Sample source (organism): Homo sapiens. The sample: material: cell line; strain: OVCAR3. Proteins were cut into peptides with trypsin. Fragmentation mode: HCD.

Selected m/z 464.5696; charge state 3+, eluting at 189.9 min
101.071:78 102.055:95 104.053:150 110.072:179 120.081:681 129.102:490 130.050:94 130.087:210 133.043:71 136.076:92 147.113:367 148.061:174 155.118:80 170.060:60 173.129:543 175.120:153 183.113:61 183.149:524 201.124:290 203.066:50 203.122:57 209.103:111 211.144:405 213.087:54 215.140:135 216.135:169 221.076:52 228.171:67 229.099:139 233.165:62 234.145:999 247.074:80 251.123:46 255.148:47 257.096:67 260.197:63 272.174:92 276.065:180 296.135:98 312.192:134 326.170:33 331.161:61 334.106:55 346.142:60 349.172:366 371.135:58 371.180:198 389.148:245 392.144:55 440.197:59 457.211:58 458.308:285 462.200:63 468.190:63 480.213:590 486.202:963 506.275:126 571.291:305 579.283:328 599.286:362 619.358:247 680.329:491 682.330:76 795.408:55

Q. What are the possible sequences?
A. PLC(cam)DLLTVMDSK
Certainty: very high

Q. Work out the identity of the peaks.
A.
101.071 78 ?
102.055 95 ?
104.053 150 imm M
110.072 179 ?
120.081 681 ?
129.102 490 y1-H2O
130.050 94 ?
130.087 210 y1-NH3
133.043 71 imm C(cam)
136.076 92 ?
147.113 367 y1
148.061 174 ?
155.118 80 ?
170.060 60 ?
173.129 543 internal TV-CO
175.120 153 ?
183.113 61 internal TV-H2O
183.149 524 a2
201.124 290 internal TV
203.066 50 internal DS
203.122 57 ?
209.103 111 ?
211.144 405 b2
213.087 54 ?
215.140 135 internal LT
216.135 169 y2-H2O
221.076 52 ?
228.171 67 ?
229.099 139 ?
233.165 62 ?
234.145 999 y2
247.074 80 internal MD
251.123 46 ?
255.148 47 ?
257.096 67 ?
260.197 63 ?
272.174 92 ?
276.065 180 internal C(cam)D
296.135 98 ?
312.192 134 ?
326.170 33 ?
331.161 61 y3-H2O
334.106 55 internal MDS
346.142 60 internal VMD
349.172 366 y3
371.135 58 ?
371.180 198 ?
389.148 245 internal LC(cam)D
392.144 55 ?
440.197 59 ?
457.211 58 ?
458.308 285 ?
462.200 63 y4-H2O
468.190 63 b4-H2O
480.213 590 y4
486.202 963 b4
506.275 126 ?
571.291 305 a5
579.283 328 y5
599.286 362 b5
619.358 247 ?
680.329 491 y6
682.330 76 ?
795.408 55 b7-H2O

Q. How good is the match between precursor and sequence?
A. The calculated m/z comes out at 464.5685, for an error of +2.4 ppm.

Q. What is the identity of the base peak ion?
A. The identity of the m/z 234.145 peak is y2: the last 2 residues (SK), charge 1+.